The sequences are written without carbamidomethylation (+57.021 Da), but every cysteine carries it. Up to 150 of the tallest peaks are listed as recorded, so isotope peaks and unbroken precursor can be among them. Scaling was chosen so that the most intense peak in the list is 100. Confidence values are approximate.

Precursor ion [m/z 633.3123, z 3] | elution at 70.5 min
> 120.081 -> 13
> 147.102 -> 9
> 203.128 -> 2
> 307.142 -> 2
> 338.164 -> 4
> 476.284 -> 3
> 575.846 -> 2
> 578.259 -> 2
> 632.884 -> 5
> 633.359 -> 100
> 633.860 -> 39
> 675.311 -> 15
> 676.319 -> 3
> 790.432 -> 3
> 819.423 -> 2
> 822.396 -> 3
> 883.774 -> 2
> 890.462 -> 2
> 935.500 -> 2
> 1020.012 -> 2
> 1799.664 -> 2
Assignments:
| m/z | ion |
|---|---|
| 307.14 | y2 +CK |
| 578.26 | y5 +AEA |
| 675.31 | y6 +P |
| 338.16 | y6^2 |
| 120.08 | imm(F) |
| 676.32 | y6 M+1 |
ID: ALMNLGYEALFPAEACK
Confidence in the match: 0.90
Mods: only the fixed ones | Elemental formula: C85H132N20O25S2 | Monoisotopic mass: 1896.9114 Da | Mass error: +1.9 ppm | Backbone bonds with an ion: 3 of 16 | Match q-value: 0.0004 | Protein: Ribonucleoside-diphosphate reductase subunit beta (nrdF, Q577C9) | Protein's organism: Brucella abortus | Measured neutral mass: 1896.915 Da

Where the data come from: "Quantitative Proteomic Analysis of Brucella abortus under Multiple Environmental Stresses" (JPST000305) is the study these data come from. Taxon: Brucella abortus. Brucella abortus was exposed for 3 h to seven single stresses (serum, nutrient starvation, acid/heat/salt/osmotic, peroxide/nitric oxide, oxygen deficiency, iron limitation, polymyxin B) and a combined multi-stress, then compared with a control grown in tryptic soy broth. Label-free proteomics quantified the proteome changes, with two biological and two technical replicates per condition. Cells were washed, sonicated in lysis buffer, then proteins were reduced, alkylated and trypsin-digested in solution. Nano-LC C18, 195 min gradient, Q Exactive HF, data-dependent top-15 HCD, label-free quantification with Proteome Discoverer/SEQUEST. Conditions of this sample: strain: 104-M; material: cells. The protease used was trypsin.